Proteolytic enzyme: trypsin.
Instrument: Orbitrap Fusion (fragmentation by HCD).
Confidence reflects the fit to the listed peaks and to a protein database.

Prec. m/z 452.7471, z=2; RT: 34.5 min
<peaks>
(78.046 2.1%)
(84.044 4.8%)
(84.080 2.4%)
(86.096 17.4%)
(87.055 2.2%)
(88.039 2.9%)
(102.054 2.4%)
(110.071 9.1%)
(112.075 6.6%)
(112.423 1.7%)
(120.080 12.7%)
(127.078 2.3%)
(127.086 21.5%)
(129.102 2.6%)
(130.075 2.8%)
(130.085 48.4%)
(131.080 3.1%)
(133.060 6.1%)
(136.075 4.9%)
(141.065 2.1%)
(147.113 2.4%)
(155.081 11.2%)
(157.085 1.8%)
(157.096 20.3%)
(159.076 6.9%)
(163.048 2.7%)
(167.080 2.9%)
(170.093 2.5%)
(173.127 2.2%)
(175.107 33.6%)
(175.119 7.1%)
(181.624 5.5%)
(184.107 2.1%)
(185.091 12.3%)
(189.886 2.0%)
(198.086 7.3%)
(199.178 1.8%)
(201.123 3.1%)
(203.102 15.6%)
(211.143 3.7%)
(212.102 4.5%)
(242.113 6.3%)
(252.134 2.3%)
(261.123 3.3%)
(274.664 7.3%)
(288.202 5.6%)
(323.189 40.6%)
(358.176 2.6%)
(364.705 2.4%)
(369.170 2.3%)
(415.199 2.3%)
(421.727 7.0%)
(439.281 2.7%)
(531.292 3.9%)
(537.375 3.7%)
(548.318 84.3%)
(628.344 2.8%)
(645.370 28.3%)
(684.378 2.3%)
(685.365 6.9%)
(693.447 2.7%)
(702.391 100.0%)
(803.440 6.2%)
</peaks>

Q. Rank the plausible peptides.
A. TTGPPYIR, probability 0.99

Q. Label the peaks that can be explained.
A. y6 702.391, y4 548.318, y5++ 323.189, a2 175.107, y5 645.370, internal GP-CO 127.086, immonium L/I 86.096, b2 203.102, b2-H2O 185.091, internal GP 155.081, y4++ 274.664, y1 175.119, internal TG 159.076, y6-NH3 685.365, b3-H2O 242.113, y7 803.440, y2 288.202, immonium Y 136.075, y4-NH3 531.292, internal PY 261.123, internal TG-CO 131.080, y5-NH3 628.344, internal PPY 358.176, internal GPP 252.134, internal GPPY 415.199, internal TG-H2O 141.065

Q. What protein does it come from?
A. Protein TIC 56, chloroplastic (TIC56, Q7Y1W1), residues 432 to 439 (other genes whose proteins hold it: 2).

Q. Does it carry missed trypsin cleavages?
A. None were missed.

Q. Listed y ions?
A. y1, y2, y4, y5, y6 and y7.